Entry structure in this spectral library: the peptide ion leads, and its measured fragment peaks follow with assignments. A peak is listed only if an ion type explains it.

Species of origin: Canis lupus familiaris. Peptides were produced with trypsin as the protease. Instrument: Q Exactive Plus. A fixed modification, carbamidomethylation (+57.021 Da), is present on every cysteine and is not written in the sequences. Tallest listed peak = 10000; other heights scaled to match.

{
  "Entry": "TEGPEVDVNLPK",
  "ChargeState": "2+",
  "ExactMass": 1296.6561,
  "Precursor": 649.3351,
  "ions": [[102.055, 3047, "imm E"], [127.087, 3657, "int. GP-CO"], [129.102, 2756, "y1-H2O"], [147.113, 2397, "y1"], [155.081, 4749, "int. GP"], [159.076, 621, "int. EG-CO"], [187.072, 780, "int. EG"], [199.108, 1262, "int. PE-CO"], [203.103, 9810, "a2"], [227.102, 2935, "int. PE"], [231.097, 5874, "b2"], [244.166, 10000, "y2"], [284.124, 4097, "int. EGP"], [288.118, 1193, "b3"], [326.171, 915, "int. PEV"], [329.146, 1876, "int. DVN"], [357.250, 1039, "y3"], [367.162, 754, "b4-H2O"], [441.201, 909, "int. PEVD"], [442.233, 877, "int. DVNL"], [471.292, 1476, "y4"], [505.779, 2527, "y9^2+"], [570.362, 1714, "y5"], [654.309, 681, "int. PEVDVN"], [685.388, 3550, "y6"], [784.457, 3872, "y7"], [895.492, 680, "y8-H2O"], [913.496, 2478, "y8"], [1010.553, 836, "y9"], [1067.575, 2642, "y10"]]
}
Posterior probability: 99%